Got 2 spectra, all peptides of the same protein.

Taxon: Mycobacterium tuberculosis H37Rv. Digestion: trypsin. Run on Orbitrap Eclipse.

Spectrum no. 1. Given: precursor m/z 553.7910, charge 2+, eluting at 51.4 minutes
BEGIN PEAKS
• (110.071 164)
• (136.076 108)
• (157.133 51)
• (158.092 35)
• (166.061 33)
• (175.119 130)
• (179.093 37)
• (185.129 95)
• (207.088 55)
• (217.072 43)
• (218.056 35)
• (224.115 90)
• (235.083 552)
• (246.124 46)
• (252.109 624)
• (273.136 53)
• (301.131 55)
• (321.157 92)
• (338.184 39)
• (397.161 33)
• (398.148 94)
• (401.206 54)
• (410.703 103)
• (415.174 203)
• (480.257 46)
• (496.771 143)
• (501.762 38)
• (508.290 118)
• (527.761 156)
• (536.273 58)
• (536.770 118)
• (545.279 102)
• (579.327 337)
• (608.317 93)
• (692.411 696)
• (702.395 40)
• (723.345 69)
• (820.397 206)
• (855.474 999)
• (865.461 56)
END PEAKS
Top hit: NHYLAAVYR
Probability: 99%
Annotated peaks:
BEGIN PEAKS
• (110.071 164) [H immonium]
• (136.076 108) [Y immonium]
• (157.133 51) [unknown]
• (158.092 35) [y1-NH3]
• (166.061 33) [unknown]
• (175.119 130) [y1]
• (179.093 37) [unknown]
• (185.129 95) [unknown]
• (207.088 55) [unknown]
• (217.072 43) [unknown]
• (218.056 35) [unknown]
• (224.115 90) [a2]
• (235.083 552) [b2-NH3]
• (246.124 46) [unknown]
• (252.109 624) [b2]
• (273.136 53) [int HY-CO]
• (301.131 55) [int HY]
• (321.157 92) [y2-NH3]
• (338.184 39) [y2]
• (397.161 33) [b3-H2O]
• (398.148 94) [b3-NH3]
• (401.206 54) [unknown]
• (410.703 103) [unknown]
• (415.174 203) [b3]
• (480.257 46) [unknown]
• (496.771 143) [y8²⁺]
• (501.762 38) [unknown]
• (508.290 118) [y4]
• (527.761 156) [unknown]
• (536.273 58) [unknown]
• (536.770 118) [unknown]
• (545.279 102) [prec-NH3²⁺]
• (579.327 337) [y5]
• (608.317 93) [unknown]
• (692.411 696) [y6]
• (702.395 40) [unknown]
• (723.345 69) [unknown]
• (820.397 206) [unknown]
• (855.474 999) [y7]
• (865.461 56) [unknown]
END PEAKS
Likely co-fragmented peptide: LATPDQGFTR [z=2] - b2 185.129, y4 480.257, y5 608.317, y6 723.345, y7 820.397

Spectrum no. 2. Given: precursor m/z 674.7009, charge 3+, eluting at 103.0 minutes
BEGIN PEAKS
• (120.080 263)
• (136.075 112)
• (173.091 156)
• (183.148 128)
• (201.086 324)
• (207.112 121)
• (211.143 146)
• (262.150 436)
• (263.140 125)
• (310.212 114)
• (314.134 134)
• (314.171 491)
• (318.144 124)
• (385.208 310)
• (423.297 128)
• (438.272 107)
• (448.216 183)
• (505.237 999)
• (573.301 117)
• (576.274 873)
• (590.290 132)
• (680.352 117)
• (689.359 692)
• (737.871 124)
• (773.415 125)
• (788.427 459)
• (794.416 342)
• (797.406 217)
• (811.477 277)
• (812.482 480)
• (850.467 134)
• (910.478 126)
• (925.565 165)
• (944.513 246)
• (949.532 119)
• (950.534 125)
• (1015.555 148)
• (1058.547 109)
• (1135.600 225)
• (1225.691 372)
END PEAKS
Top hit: AELAPDTVPLAGVVLAGGESR
Probability: 99%
Annotated peaks:
BEGIN PEAKS
• (120.080 263) [unknown]
• (136.075 112) [unknown]
• (173.091 156) [a2]
• (183.148 128) [int PL-CO]
• (201.086 324) [b2]
• (207.112 121) [unknown]
• (211.143 146) [int PL]
• (262.150 436) [y2]
• (263.140 125) [unknown]
• (310.212 114) [int VPL]
• (314.134 134) [int PDT]
• (314.171 491) [b3]
• (318.144 124) [unknown]
• (385.208 310) [b4]
• (423.297 128) [unknown]
• (438.272 107) [int PLAGV]
• (448.216 183) [y4]
• (505.237 999) [y5]
• (573.301 117) [unknown]
• (576.274 873) [y6]
• (590.290 132) [unknown]
• (680.352 117) [unknown]
• (689.359 692) [y7]
• (737.871 124) [unknown]
• (773.415 125) [unknown]
• (788.427 459) [y8]
• (794.416 342) [unknown]
• (797.406 217) [b8]
• (811.477 277) [unknown]
• (812.482 480) [unknown]
• (850.467 134) [unknown]
• (910.478 126) [unknown]
• (925.565 165) [unknown]
• (944.513 246) [y10]
• (949.532 119) [unknown]
• (950.534 125) [unknown]
• (1015.555 148) [y11]
• (1058.547 109) [unknown]
• (1135.600 225) [b12]
• (1225.691 372) [y13]
END PEAKS

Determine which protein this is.
Probable molybdenum cofactor guanylyltransferase (mobA, P9WJQ9).

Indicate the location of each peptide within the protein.
AELAPDTVPLAGVVLAGGESR (2-22), NHYLAAVYR (138-146).

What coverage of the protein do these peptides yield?
Coverage: 30 of 201 residues, 15%.